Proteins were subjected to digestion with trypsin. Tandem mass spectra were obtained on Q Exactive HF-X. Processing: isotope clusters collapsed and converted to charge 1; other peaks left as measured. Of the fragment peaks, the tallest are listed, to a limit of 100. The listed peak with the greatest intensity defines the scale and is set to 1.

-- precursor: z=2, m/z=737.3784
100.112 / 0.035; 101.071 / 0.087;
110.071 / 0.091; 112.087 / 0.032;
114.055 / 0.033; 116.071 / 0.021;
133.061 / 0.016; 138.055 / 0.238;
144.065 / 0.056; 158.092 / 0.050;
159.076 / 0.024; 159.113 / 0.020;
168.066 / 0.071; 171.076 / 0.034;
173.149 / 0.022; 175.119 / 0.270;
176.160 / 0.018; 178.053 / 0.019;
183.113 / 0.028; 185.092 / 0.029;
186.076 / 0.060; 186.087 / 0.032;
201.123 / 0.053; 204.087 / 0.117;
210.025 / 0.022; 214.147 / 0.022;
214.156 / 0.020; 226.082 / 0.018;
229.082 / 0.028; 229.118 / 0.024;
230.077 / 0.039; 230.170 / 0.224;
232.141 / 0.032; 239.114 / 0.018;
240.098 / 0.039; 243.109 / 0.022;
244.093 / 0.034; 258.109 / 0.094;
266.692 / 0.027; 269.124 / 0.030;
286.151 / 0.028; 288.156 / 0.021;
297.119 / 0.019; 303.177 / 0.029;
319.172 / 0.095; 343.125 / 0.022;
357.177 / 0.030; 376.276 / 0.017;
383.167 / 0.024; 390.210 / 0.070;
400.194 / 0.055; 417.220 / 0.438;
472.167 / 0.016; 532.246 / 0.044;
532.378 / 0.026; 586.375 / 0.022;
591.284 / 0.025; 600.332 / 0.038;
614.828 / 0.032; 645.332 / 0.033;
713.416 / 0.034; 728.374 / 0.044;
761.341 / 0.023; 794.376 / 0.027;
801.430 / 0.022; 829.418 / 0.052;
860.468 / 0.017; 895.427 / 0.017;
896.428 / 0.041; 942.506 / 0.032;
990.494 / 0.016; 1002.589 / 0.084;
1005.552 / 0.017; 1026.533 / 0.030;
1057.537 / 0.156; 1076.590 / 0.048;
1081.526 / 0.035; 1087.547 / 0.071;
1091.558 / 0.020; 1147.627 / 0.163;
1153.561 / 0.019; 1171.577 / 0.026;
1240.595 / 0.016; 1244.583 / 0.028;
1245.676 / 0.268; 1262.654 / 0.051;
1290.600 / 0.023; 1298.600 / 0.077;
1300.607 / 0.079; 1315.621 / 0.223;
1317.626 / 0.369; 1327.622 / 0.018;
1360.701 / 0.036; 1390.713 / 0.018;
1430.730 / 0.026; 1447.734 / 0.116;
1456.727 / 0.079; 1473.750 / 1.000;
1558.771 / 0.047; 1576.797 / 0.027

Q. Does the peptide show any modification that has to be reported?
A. Yes. Modification(s): acetylation on the N-terminus and a TMT 6/10/11-plex tag on K5.

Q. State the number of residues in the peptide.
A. Residues: 10.

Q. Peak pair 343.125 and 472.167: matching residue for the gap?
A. Spacing 129.042 -> glutamate (E), residue mass 129.043.

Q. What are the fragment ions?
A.
175.12  y(1)+ +R
303.18  y(2)+ +Q
417.22  y(3)+ +N
532.25  y(4)+ +D
645.33  y(5)+ +L
1002.59  y(6)+ +K[TMT6plex]
1245.68  y(8)+ +NE
1360.70  y(9)+ +D
114.06  b(1)+ +[Acetyl]-A
229.08  b(2)+ +D
343.13  b(3)+ +N
472.17  b(4)+ +E
829.42  b(5)+ +K[TMT6plex]
942.51  b(6)+ +L
1057.54  b(7)+ +D
1171.58  b(8)+ +N
158.09  y(1)-NH3+
286.15  y(2)-NH3+
400.19  y(3)-NH3+
614.83  y(8)-NH3++
1153.56  b(8)-H2O+
801.43  a(5)+
728.37  parent-H2O++
1473.75  parent+
586.38  internal-K[TMT6plex]LD
101.07  immonium Q
112.09  immonium R-NH3
230.17  tag ion

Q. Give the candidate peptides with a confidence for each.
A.
- [Acetyl]-ADNEK[TMT6plex]LDNQR (high, 99%)